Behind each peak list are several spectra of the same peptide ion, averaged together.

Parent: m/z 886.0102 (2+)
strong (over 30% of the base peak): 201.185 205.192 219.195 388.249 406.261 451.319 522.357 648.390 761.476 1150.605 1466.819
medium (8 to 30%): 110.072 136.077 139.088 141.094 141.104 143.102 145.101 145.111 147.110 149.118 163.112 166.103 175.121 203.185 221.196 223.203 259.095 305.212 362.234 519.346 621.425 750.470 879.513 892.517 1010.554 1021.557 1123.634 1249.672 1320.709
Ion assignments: 451.319: y1 +K[+304.2054], 522.357: y2 +A, 621.425: y3 +V, 750.470: y4 +E, 879.513: y5 +E, 1010.554: y6 +M, 1123.634: y7 +L, 406.261: b1 +[+304.2054]-T, 519.346: b2 +L, 648.390: b3 +E, 761.476: b4 +L, 892.517: b5 +M, 1021.557: b6 +E, 1150.605: b7 +E, 1249.672: b8 +V, 1320.709: b9 +A, 259.095: int. EE, 305.212: cleaved tag
Likeliest peptide: [+304.2054]-TLELMEEVAK[+304.2054]
Assignment confidence: 0.99
Formula: C64[13C]14H135N17[15N]2O24S | Bonds covered: 9 of 9 | Protein match: Isoleucine--tRNA ligase (ileS, P00956)

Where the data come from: The sample analysed here came from Escherichia coli. For these spectra the fragmentation method was HCD.